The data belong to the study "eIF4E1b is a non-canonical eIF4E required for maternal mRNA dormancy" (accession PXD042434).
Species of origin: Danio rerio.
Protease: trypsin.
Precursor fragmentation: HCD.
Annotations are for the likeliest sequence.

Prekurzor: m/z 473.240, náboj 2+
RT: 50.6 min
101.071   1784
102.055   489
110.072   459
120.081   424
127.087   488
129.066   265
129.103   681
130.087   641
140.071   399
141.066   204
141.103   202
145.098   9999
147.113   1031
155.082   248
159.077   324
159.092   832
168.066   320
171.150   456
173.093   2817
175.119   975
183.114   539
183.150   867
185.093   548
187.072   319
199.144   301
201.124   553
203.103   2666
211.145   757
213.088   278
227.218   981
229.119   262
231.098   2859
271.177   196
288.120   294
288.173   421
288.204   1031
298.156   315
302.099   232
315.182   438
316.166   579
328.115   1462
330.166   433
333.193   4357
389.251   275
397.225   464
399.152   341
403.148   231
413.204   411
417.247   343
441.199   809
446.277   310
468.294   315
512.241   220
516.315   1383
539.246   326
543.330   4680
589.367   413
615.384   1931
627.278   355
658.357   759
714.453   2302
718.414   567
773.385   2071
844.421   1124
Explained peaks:
ion	m/z
a2	145.098
y4	543.330
y2	333.193
b2	173.093
y6	773.385
internal DDP	328.115
y7	844.421
y1	147.113
internal PI-CO	183.150
imm. W	159.092
internal DDPI	441.199
y5	658.357
internal PI	211.145
y1-H2O	129.103
y1-NH3	130.087
y2-NH3	316.166
internal DP-CO	185.093
internal PIW	397.225
y2-H2O	315.182
internal ADDP	399.152
internal AD-CO	159.077
internal AD	187.072
y3	446.277
b3	288.120
internal DP	213.088
b2-H2O	155.082
internal ADD	302.099
b4	403.148
Best candidate: TADDPIWK
Conf.: 99%
Elemental formula: C43H64N10O14; Calculated monoisotopic mass: 944.4603 Da; Matched intensity: 59%; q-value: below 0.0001; Species: Danio rerio; Neutral mass: 944.465 Da; Stretches of unproven order: none
Probable co-eluting peptide: TEVVVELR (2+), giving y1 175.119, b2 231.098, y2 288.204, b3 330.166, y3 417.247, y4 516.315, y5 615.384, y6 714.453